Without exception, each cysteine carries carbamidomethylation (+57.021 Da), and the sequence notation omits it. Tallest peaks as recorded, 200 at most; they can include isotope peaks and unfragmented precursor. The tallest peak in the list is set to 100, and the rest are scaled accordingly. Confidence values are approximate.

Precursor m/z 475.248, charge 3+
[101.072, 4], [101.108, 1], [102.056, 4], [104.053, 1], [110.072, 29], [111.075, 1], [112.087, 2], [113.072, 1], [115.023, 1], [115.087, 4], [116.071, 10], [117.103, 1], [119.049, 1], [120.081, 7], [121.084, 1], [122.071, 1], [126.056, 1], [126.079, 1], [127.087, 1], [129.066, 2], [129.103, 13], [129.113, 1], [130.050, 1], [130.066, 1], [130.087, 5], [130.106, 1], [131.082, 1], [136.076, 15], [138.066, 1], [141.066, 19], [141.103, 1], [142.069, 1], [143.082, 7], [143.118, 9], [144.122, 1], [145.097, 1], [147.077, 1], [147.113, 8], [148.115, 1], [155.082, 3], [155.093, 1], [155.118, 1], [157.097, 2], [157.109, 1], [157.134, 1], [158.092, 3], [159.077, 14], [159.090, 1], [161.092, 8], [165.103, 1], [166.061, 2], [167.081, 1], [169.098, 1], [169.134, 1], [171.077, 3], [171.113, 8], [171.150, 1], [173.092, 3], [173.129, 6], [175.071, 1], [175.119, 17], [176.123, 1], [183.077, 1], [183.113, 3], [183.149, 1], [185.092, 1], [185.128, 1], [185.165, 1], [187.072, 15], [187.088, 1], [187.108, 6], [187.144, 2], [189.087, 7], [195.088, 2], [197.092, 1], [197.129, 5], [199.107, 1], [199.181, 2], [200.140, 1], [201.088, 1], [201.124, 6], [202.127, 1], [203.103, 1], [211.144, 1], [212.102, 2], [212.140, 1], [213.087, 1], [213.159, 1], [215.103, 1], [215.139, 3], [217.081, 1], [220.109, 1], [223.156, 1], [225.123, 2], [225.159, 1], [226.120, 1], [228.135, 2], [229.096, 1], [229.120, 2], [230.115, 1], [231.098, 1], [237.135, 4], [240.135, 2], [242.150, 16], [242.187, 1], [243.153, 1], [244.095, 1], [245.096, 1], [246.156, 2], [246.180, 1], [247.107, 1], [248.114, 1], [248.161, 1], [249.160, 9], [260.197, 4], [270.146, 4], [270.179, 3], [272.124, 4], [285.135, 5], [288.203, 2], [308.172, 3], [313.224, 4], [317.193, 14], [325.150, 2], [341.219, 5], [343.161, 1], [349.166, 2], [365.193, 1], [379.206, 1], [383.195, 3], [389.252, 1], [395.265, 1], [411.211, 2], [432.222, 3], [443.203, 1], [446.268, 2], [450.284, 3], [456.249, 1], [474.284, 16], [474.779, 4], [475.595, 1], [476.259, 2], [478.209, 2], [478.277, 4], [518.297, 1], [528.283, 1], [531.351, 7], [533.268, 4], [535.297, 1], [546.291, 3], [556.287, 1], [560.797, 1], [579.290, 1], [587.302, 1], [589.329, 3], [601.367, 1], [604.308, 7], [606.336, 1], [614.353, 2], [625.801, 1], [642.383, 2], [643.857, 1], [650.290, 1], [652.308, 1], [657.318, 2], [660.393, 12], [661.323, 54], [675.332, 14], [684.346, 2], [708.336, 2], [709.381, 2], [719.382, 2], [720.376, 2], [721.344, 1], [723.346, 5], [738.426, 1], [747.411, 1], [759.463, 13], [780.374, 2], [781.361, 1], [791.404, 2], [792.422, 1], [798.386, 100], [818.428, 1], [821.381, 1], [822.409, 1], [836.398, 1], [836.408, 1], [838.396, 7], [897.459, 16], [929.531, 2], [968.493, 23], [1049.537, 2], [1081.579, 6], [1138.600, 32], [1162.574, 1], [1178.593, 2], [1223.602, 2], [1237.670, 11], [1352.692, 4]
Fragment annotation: y1 175.12, y2 246.16, y3 317.19, y4 432.22, y5 533.27, y6 604.31, y7 661.32, y8 798.39, y9 897.46, y10 968.49, y11 1081.58, y12 1138.60, y13 1237.67, y14 1352.69, b2 187.07, b4 343.16, b5 456.25, b13 1178.59, y1-H2O 157.11, y1-NH3 158.09, y8-H2O 780.37, y8-NH3 781.36, y12-H2O 2+ 560.80, b4-H2O 325.15, a2 159.08, internal-GA-CO 101.07, internal-AA-CO 115.09, internal-GA 129.07, internal-VG-CO 129.10, internal-AA 143.08, internal-GI-CO 143.12, internal-AT-CO 145.10, internal-AT-H2O 155.08, internal-VG 157.10, internal-IA-CO 157.13, internal-GI 171.11, internal-AT 173.09, internal-IA 185.13, internal-DV-CO 187.11, internal-TD-CO 189.09, internal-HG 195.09, internal-GAT-H2O 212.10, internal-DV 215.10, internal-TD 217.08, internal-GAT 230.12, internal-VH 237.14, internal-GIA 242.15, internal-DVG 272.12, internal-AVH 308.17, internal-VGIA 341.22, internal-AVHG 365.19, Imm-H 110.07, Imm-R-NH3 112.09, Imm-R 129.11, Imm-H isotope 111.08, internal-GI-CO isotope 144.12, y1 isotope 176.12, internal-GIA isotope 243.15
Potential peptides: {"ADVGIAVHGATDAAR": "99%"}
Modified residues: none
Share of listed intensity explained: 60%
Source protein: Plasma membrane ATPase (Tb10.389.1170, Q388Z2)
Protein positions: 608-622
Neutral mass: 1422.722 Da
Order taken from the database: none

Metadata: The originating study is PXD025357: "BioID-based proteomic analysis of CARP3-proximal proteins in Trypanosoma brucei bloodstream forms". The sample originates from Trypanosoma brucei. The sample: material: cells; time: bloodstream form. The proteins had been digested by trypsin. Mass spectrometer used: Q Exactive. Where isotope peaks gave a fragment's charge, it was converted to its singly charged m/z.